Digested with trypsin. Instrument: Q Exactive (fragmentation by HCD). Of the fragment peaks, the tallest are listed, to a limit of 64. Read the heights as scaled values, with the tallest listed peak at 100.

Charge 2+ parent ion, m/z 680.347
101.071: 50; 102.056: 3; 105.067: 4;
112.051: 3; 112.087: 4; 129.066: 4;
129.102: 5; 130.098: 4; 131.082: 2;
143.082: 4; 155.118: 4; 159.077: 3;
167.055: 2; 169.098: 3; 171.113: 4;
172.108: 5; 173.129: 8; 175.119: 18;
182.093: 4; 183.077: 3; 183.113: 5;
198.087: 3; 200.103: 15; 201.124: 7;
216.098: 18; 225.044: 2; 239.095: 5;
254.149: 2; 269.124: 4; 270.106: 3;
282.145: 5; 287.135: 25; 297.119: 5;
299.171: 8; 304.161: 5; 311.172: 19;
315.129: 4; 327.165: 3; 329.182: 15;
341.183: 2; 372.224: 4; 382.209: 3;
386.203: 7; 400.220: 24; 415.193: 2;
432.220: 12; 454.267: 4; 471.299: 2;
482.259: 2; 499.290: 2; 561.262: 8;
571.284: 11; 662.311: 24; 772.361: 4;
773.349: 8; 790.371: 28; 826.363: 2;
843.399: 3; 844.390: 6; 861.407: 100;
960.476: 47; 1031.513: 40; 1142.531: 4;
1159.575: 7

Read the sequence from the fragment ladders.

With a charge of 2+, the precursor at m/z 680.347 amounts to 1358.679 Da as a neutral molecule.

y fragments, read from the C-terminus, starting with one water and one proton (19.018):
y1 175.119: +156.101 = R
y2 304.161: +129.042 = E
y3 432.220: +128.059 = Q
y4 561.262: +129.042 = E
y5 662.311: +101.049 = T
y6 790.371: +128.060 = Q
y7 861.407: +71.036 = A
y8 960.476: +99.069 = V
y9 1031.513: +71.037 = A
y10 1159.575: +128.062 = Q
Step from the last y ion to MH+: 200.11 = possibly L/I + S, or T + V

From the N-terminus, the b series, with one proton (1.007) as its origin:
b2 201.124: +200.117 = possibly L/I + S, or T + V
b3 329.182: +128.058 = Q
b4 400.220: +71.038 = A
b5 499.290: +99.070 = V

From these steps alone: <200.117>QAVAQTEQER.

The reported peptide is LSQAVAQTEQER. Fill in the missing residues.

- LS: calculated 200.116, observed 200.117
Total: 1358.679 Da calculated, 1358.679 Da from the precursor.

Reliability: high
Peak identities: 175.119 y1, 304.161 y2, 432.220 y3, 561.262 y4, 662.311 y5, 790.371 y6, 861.407 y7, 960.476 y8, 1031.513 y9, 1159.575 y10, 201.124 b2, 329.182 b3, 400.220 b4, 499.290 b5, 287.135 y2-NH3, 415.193 y3-NH3, 772.361 y6-H2O, 773.349 y6-NH3, 843.399 y7-H2O, 571.284 y10-H2O++, 183.113 b2-H2O, 311.172 b3-H2O, 382.209 b4-H2O, 482.259 b5-NH3, 173.129 a2, 372.224 a4, 171.113 int. AV, 172.108 int. QA-CO, 198.087 int. SQ-H2O, 200.103 int. QA, 216.098 int. SQ, 299.171 int. QAV, 386.203 int. SQAV, 101.071 imm(Q), 102.056 imm(E), 112.087 imm(R-NH3)